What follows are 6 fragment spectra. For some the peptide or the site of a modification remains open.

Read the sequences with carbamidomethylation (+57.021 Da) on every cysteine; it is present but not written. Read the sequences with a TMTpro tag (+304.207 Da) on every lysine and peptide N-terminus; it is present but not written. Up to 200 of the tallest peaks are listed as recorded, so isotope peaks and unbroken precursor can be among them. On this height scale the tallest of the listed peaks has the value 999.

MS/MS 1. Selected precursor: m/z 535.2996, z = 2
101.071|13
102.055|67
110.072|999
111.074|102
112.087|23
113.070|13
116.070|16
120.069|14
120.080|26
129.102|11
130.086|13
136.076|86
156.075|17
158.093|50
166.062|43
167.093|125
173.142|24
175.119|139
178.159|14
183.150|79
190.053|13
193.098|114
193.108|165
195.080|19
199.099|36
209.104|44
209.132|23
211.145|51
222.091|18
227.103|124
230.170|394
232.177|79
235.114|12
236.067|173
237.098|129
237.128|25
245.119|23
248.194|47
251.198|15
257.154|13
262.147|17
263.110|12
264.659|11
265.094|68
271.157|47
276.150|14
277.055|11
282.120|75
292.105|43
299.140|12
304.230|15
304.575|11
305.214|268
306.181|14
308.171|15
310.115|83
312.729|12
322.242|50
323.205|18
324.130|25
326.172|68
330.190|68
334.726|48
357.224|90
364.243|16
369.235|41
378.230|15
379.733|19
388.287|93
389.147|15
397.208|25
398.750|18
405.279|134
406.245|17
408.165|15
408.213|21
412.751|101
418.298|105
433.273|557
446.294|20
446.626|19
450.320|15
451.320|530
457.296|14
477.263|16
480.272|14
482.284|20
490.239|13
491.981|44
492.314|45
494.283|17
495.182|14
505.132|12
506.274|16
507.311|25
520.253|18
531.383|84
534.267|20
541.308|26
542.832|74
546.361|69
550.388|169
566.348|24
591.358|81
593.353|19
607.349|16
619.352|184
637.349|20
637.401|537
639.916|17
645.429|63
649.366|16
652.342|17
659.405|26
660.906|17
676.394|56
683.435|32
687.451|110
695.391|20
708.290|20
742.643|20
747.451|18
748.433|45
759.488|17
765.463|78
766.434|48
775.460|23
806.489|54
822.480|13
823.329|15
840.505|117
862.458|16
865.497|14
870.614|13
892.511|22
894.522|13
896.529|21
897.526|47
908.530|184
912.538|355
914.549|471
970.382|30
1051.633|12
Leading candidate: unassigned

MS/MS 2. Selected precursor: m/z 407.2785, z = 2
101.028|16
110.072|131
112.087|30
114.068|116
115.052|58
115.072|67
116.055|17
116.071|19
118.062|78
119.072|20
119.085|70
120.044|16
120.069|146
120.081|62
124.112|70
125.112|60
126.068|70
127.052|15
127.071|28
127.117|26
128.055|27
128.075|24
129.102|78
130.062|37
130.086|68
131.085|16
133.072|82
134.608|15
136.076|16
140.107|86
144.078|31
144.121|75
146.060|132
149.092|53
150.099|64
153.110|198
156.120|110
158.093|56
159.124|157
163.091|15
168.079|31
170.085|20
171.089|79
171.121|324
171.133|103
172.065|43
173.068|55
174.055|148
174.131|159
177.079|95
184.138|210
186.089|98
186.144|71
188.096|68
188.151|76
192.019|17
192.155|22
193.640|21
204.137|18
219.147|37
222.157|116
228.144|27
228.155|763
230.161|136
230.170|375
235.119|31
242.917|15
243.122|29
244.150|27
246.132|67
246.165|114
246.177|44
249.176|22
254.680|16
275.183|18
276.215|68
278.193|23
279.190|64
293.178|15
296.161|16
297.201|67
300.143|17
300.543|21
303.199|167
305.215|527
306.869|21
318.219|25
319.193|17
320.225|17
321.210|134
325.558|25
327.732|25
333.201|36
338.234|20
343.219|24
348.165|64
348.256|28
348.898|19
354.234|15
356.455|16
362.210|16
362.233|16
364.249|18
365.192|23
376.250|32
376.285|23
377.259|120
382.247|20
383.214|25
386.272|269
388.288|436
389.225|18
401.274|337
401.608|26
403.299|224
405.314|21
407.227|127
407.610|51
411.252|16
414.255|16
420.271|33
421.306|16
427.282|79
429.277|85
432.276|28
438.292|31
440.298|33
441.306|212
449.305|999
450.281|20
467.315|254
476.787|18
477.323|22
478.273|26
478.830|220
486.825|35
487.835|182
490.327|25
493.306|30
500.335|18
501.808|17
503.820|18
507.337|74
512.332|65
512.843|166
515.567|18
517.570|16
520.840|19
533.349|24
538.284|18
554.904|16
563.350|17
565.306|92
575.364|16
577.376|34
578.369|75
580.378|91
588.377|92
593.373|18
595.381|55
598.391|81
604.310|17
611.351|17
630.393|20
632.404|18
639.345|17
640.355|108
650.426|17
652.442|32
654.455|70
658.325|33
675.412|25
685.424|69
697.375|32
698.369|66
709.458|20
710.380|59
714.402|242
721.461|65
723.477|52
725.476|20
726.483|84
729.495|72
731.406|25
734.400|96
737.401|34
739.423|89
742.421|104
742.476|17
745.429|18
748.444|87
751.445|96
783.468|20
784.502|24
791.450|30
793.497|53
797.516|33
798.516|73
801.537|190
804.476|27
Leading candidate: unknown

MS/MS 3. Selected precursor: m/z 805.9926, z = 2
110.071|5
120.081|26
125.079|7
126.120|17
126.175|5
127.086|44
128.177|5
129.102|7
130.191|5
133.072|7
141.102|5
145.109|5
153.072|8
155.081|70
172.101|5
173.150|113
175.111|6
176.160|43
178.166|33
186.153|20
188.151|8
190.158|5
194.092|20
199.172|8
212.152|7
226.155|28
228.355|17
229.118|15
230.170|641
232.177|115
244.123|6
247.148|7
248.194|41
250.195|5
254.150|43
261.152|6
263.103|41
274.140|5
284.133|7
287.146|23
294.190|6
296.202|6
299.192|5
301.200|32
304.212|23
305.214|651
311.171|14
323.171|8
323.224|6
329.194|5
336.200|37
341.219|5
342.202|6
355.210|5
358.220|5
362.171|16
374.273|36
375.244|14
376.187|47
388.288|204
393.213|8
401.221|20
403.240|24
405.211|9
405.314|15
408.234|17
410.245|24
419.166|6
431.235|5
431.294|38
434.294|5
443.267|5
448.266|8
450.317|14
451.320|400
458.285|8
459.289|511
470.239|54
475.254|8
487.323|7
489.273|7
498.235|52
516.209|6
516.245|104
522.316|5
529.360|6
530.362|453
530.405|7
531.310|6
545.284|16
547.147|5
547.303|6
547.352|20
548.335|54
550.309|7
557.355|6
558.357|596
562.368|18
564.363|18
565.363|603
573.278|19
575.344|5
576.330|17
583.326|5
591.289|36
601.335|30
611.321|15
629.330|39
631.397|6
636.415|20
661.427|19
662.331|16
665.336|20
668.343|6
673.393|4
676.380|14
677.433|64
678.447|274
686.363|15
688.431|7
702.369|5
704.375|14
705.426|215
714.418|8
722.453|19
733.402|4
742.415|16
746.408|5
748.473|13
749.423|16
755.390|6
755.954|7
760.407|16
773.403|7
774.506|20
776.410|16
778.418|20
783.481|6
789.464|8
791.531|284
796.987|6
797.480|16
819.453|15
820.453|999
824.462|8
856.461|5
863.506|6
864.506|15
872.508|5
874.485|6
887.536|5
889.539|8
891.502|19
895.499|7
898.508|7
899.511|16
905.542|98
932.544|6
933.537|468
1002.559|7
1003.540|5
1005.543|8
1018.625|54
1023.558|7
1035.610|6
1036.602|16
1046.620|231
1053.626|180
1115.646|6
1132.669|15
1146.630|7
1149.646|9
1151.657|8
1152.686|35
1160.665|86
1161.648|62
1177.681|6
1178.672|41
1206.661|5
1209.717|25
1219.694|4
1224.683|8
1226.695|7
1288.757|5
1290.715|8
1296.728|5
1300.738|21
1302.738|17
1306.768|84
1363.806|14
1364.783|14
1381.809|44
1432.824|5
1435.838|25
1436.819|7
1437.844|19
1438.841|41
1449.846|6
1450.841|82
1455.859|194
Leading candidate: unassigned

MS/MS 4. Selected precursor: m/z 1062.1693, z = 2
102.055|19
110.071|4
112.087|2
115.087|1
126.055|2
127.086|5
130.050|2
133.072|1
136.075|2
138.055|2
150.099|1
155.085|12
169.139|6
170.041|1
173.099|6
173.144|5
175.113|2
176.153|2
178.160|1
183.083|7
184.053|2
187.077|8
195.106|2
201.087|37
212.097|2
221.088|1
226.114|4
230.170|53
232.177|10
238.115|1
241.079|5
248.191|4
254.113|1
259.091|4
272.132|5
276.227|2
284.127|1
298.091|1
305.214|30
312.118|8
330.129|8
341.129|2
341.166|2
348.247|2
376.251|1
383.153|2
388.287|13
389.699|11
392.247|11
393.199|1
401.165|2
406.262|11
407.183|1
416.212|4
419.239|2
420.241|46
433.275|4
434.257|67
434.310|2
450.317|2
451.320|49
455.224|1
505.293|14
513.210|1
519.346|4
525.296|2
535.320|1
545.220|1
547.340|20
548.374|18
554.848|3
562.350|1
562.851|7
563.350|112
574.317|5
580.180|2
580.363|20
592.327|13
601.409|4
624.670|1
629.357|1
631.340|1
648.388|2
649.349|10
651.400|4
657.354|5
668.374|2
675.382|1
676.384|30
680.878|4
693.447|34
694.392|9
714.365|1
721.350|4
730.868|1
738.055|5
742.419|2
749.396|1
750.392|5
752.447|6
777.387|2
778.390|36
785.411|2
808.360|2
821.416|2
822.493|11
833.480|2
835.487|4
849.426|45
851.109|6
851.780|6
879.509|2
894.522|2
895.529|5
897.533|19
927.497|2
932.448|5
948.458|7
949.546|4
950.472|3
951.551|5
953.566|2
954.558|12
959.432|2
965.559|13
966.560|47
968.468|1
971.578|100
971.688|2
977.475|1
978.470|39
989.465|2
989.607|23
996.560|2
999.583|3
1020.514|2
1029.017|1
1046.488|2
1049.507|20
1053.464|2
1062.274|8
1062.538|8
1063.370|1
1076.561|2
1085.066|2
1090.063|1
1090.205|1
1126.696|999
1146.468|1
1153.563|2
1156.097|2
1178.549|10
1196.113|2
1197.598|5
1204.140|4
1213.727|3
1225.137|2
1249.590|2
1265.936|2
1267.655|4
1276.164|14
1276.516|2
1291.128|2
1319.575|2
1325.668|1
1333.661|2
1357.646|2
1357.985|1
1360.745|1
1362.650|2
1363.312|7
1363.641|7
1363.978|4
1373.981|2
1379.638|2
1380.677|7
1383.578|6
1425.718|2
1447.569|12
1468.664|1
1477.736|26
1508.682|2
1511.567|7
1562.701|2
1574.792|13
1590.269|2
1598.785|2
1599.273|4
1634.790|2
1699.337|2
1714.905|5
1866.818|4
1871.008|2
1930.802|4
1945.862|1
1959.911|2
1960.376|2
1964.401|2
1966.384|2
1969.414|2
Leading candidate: no reliable match

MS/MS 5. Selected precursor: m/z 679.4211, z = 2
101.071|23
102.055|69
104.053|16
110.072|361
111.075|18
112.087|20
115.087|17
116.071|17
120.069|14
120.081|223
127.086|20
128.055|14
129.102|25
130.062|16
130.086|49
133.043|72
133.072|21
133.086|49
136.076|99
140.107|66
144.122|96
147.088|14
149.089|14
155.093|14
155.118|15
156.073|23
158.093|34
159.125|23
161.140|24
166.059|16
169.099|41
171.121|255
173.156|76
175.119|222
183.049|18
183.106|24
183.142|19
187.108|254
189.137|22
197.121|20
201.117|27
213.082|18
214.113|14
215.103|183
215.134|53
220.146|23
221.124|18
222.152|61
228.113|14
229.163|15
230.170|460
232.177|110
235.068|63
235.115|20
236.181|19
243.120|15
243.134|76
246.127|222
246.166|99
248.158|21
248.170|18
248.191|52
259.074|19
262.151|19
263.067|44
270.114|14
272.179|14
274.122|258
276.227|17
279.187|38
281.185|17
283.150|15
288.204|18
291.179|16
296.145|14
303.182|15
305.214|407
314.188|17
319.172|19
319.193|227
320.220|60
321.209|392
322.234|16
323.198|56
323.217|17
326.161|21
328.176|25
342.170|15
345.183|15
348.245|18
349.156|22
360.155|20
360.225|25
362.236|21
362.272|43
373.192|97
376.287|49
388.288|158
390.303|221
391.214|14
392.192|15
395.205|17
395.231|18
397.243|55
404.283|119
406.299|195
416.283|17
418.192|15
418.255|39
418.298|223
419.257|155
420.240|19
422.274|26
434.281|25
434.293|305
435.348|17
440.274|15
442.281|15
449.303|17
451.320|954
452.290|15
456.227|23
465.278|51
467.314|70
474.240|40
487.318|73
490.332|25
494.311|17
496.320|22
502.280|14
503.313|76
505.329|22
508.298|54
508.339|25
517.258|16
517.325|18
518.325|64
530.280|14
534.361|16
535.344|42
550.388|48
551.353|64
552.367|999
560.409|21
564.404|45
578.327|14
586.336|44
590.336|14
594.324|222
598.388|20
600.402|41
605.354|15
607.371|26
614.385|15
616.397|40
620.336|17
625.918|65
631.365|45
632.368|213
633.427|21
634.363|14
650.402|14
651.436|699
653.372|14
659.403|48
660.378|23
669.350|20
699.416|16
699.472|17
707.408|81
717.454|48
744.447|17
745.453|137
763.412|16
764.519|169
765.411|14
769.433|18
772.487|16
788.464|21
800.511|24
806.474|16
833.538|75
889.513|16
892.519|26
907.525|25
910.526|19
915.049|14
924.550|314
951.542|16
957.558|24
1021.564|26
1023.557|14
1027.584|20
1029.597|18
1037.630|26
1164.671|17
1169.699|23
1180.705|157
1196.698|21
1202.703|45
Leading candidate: no reliable match

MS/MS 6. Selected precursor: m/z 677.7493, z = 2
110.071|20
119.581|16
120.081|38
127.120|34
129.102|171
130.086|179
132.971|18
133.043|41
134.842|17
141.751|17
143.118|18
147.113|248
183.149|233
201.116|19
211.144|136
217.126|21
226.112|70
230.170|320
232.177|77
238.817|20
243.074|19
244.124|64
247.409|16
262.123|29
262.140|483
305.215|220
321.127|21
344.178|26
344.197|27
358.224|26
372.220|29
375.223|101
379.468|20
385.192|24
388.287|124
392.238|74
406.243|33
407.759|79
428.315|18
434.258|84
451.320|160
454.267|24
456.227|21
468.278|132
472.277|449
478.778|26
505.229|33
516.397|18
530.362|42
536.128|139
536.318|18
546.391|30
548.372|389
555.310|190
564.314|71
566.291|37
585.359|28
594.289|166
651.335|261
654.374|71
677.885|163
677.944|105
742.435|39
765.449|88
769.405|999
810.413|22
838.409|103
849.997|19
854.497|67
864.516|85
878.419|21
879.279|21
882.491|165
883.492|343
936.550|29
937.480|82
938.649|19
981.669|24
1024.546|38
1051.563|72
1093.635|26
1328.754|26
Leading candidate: unknown

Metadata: Sample: Homo sapiens. The study profiled the effects of 46 drugs and 8 tool compounds with different levels of liver-injury concern on the secretome of HepaRG hepatocyte-like cells, using TMT-based proteomics. Intracellular thermal proteome profiling was used to link dysregulated mechanisms to extracellular markers. Secretome or cell samples prepared by SP3 with trypsin/LysC digestion, TMT or TMTpro labelling, and high-pH reversed-phase fractionation. Nano-LC C18 (50 cm) separation, data-dependent HCD on Q Exactive or Orbitrap Fusion Lumos. Digestion protease: trypsin.